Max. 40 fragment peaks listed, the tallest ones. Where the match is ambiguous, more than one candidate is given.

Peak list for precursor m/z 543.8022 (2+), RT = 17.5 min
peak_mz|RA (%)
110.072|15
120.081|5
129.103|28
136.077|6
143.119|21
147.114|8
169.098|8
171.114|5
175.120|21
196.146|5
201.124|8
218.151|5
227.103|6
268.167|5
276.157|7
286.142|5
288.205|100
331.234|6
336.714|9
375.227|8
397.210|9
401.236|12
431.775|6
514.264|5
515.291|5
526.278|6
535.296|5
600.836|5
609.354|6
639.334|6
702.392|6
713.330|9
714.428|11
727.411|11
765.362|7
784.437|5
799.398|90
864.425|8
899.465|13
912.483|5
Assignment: GIDEIRDLR
Match probability: 0.98
Also possible: n/a
Modified residues: none
Molecular formula: C45H79N15O16
Precursor error: +6.4 ppm
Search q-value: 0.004
Organism: Acididesulfobacillus acetoxydans
Observed mass: 1085.590 Da
Order not fixed by the main ion series: I5-D7
Peak annotations:
143.119 a2
171.114 b2
175.120 y1
286.142 b3
288.205 y2
336.714 y5++
401.236 y6++
514.264 internal DEIR
515.291 y8++
784.437 y6-NH3
799.398 b7
899.465 y7-NH3
912.483 b8

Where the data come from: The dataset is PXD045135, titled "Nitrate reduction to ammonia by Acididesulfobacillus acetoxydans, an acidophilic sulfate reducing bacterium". In terms of species, the sample is from Acididesulfobacillus acetoxydans. Conditions of this sample: strain: DSM 29876; material: cells; medium: anoxic basal medium with glycerol and yeast extract; time: mid-exponential phase; treatment: nitrate as electron acceptor (20 mM nitrate). Cleaved with trypsin. Measured on Orbitrap Exploris 480 (HCD).